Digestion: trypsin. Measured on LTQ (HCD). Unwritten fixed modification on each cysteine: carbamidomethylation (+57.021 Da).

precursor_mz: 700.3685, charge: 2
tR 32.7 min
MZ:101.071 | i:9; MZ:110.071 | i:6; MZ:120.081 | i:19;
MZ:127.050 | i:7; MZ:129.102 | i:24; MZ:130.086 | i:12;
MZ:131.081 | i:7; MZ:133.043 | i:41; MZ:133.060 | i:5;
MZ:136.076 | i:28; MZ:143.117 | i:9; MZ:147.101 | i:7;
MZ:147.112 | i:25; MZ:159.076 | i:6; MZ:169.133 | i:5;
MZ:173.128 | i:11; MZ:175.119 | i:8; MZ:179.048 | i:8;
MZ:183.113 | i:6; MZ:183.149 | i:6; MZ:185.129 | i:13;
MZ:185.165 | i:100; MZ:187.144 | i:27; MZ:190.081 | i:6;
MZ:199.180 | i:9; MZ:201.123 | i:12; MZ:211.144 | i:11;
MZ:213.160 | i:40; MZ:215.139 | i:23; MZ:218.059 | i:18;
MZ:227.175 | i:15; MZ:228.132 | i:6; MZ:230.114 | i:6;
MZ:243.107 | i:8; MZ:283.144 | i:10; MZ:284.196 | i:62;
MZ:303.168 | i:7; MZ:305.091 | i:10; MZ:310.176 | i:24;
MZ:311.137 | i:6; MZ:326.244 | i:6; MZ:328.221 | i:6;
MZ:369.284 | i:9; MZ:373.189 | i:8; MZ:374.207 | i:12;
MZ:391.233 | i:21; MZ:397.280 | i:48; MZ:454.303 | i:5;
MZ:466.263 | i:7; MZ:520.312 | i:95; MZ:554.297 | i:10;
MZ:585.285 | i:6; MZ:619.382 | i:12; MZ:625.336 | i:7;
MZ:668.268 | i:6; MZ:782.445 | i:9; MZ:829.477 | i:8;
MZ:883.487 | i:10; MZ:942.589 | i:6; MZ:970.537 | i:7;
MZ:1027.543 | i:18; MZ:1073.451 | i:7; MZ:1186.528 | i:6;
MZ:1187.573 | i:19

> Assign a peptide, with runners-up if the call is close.
1) VICGSTYVPIYK, probability 99%

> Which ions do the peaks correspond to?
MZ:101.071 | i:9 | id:?; MZ:110.071 | i:6 | id:?; MZ:120.081 | i:19 | id:?;
MZ:127.050 | i:7 | id:?; MZ:129.102 | i:24 | id:y_1-H2O; MZ:130.086 | i:12 | id:y_1-NH3;
MZ:131.081 | i:7 | id:?; MZ:133.043 | i:41 | id:Imm-C(cam); MZ:133.060 | i:5 | id:?;
MZ:136.076 | i:28 | id:Imm-Y; MZ:143.117 | i:9 | id:?; MZ:147.101 | i:7 | id:?;
MZ:147.112 | i:25 | id:y_1; MZ:159.076 | i:6 | id:?; MZ:169.133 | i:5 | id:?;
MZ:173.128 | i:11 | id:?; MZ:175.119 | i:8 | id:?; MZ:179.048 | i:8 | id:?;
MZ:183.113 | i:6 | id:?; MZ:183.149 | i:6 | id:internal PI-CO; MZ:185.129 | i:13 | id:?;
MZ:185.165 | i:100 | id:a_2; MZ:187.144 | i:27 | id:?; MZ:190.081 | i:6 | id:?;
MZ:199.180 | i:9 | id:?; MZ:201.123 | i:12 | id:?; MZ:211.144 | i:11 | id:internal PI;
MZ:213.160 | i:40 | id:b_2; MZ:215.139 | i:23 | id:?; MZ:218.059 | i:18 | id:internal CG;
MZ:227.175 | i:15 | id:?; MZ:228.132 | i:6 | id:?; MZ:230.114 | i:6 | id:?;
MZ:243.107 | i:8 | id:?; MZ:283.144 | i:10 | id:?; MZ:284.196 | i:62 | id:?;
MZ:303.168 | i:7 | id:?; MZ:305.091 | i:10 | id:internal CGS; MZ:310.176 | i:24 | id:y_2;
MZ:311.137 | i:6 | id:?; MZ:326.244 | i:6 | id:?; MZ:328.221 | i:6 | id:?;
MZ:369.284 | i:9 | id:?; MZ:373.189 | i:8 | id:b_3; MZ:374.207 | i:12 | id:internal PIY;
MZ:391.233 | i:21 | id:?; MZ:397.280 | i:48 | id:?; MZ:454.303 | i:5 | id:?;
MZ:466.263 | i:7 | id:?; MZ:520.312 | i:95 | id:y_4; MZ:554.297 | i:10 | id:?;
MZ:585.285 | i:6 | id:y_10-H2O²⁺; MZ:619.382 | i:12 | id:y_5; MZ:625.336 | i:7 | id:?;
MZ:668.268 | i:6 | id:?; MZ:782.445 | i:9 | id:y_6; MZ:829.477 | i:8 | id:?;
MZ:883.487 | i:10 | id:y_7; MZ:942.589 | i:6 | id:?; MZ:970.537 | i:7 | id:y_8;
MZ:1027.543 | i:18 | id:y_9; MZ:1073.451 | i:7 | id:?; MZ:1186.528 | i:6 | id:?;
MZ:1187.573 | i:19 | id:y_10

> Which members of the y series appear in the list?
y1, y2, y4, y5, y6, y7, y8, y9 and y10.

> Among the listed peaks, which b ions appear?
b2 and b3.

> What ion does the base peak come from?
The peak at m/z 185.165 belongs to a_2, i.e. the first 2 residues (VI), charge 1+, minus CO.